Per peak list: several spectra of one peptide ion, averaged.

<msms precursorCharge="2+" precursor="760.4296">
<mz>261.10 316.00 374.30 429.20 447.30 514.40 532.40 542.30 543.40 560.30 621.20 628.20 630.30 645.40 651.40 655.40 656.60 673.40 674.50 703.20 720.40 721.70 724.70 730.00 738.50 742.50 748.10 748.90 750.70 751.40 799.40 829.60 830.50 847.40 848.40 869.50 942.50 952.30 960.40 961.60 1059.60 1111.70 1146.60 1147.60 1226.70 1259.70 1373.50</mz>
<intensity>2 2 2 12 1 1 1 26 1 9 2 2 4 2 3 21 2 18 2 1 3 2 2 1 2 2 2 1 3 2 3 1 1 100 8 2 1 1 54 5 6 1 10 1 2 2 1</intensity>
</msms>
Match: FLLSVIPVNQDFK 99%
Formula: C73H114N16O19 | Calculated monoisotopic mass: 1518.8446 Da | Matched intensity: 84% | Species: Schizosaccharomyces pombe | Order not shown by the fragments: F1-L2, P7-V8, N9-D11, F12-K13
Labelled peaks:
mz,ion
847.40,y7
960.40,y8
542.30,b5-H2O
655.40,b6-H2O
673.40,b6
1146.60,y10
560.30,b5
848.40,y7 13C
1059.60,y9
961.60,y8 13C
630.30,y11++
651.40,y5
1259.70,y11
742.50,a7
1226.70,b11
869.50,b8
656.60,b6-H2O 13C
674.50,b6 13C
543.40,b5-H2O 13C
1147.60,y10 13C

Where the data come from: Species of origin: Schizosaccharomyces pombe. Note that fragmentation was by CID. Fragment masses are of low resolution, good to about 0.5 m/z.